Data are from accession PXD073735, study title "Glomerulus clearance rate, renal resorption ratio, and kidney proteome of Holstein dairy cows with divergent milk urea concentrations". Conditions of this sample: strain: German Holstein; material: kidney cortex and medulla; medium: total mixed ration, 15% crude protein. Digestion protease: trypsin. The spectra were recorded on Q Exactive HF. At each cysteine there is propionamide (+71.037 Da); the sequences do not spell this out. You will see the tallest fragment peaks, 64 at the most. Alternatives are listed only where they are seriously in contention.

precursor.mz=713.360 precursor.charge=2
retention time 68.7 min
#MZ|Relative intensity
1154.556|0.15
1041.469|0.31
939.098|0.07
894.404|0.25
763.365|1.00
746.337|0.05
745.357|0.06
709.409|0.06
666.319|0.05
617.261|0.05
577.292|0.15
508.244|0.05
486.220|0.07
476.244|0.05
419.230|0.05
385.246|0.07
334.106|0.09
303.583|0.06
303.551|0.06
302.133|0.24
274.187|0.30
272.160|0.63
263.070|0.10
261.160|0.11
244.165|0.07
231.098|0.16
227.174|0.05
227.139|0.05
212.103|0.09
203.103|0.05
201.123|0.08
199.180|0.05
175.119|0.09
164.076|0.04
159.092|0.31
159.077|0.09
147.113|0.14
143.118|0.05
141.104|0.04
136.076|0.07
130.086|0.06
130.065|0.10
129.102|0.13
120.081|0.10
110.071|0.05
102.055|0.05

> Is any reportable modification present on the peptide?
Yes, the following: deamidation on Q11.

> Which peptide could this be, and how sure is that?
TGIIFMPGTTQ(deam)MK 0.95

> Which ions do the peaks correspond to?
imm F = 120.081; y1-H2O = 129.102; y1-NH3 = 130.086; y1 = 147.113; b2 = 159.077; II-CO internal = 199.180; TT internal = 203.103; II internal = 227.174; TQ(deam) internal = 231.098; a3 = 244.165; IF internal = 261.160; b3 = 272.160; b4 = 385.246; PGTTQ(deam) internal = 486.220; y4 = 508.244; PGTTQ(deam)M internal = 617.261; y6 = 666.319; y7-H2O = 745.357; y7-NH3 = 746.337; y7 = 763.365; y8 = 894.404; y9 = 1041.469; y10 = 1154.556

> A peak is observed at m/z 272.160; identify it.
The annotation at m/z 272.160 is b3, which stands for the first 3 residues (TGI), charge 1+.

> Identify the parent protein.
Acyl-coenzyme A synthetase ACSM1, mitochondrial (ACSM1, Q9BEA2), residues 134 to 146.

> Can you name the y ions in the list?
y1, y4, y6, y7, y8, y9 and y10.